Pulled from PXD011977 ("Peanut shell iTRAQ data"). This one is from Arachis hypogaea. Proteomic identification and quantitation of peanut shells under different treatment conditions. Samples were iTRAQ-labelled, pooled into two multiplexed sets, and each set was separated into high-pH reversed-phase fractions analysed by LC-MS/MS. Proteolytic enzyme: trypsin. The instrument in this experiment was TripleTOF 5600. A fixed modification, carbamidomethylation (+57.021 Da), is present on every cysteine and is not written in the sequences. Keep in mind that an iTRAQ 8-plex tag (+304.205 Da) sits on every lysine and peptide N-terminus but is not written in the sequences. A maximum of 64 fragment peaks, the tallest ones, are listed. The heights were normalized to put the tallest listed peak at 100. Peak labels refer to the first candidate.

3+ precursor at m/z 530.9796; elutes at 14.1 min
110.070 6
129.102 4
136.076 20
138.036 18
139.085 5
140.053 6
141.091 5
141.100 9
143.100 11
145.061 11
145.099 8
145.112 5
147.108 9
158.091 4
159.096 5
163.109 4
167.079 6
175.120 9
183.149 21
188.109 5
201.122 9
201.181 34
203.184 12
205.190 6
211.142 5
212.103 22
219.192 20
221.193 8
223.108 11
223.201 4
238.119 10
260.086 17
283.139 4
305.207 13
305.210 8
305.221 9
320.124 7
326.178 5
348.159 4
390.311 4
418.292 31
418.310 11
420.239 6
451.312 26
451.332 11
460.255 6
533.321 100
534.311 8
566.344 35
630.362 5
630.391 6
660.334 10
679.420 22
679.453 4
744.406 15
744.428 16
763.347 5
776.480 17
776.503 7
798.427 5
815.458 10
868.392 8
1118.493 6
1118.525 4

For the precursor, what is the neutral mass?
(m/z − 1.00728) × 3 = 1589.917 Da.

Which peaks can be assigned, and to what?
internal-PNA at 283.139, tag ion at 305.210, b1 at 418.292, y1 at 451.312, b2 at 533.321, y2 at 566.344, y3 at 679.420, b4 at 744.428, y4 at 776.480, b5-NH3 at 798.427, b5 at 815.458

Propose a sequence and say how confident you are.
{"IDPNAPLDK": 0.99}

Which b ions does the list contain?
b1, b2, b4 and b5.

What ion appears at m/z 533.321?
m/z 533.321 is b2: the first 2 residues (ID), charge 1+.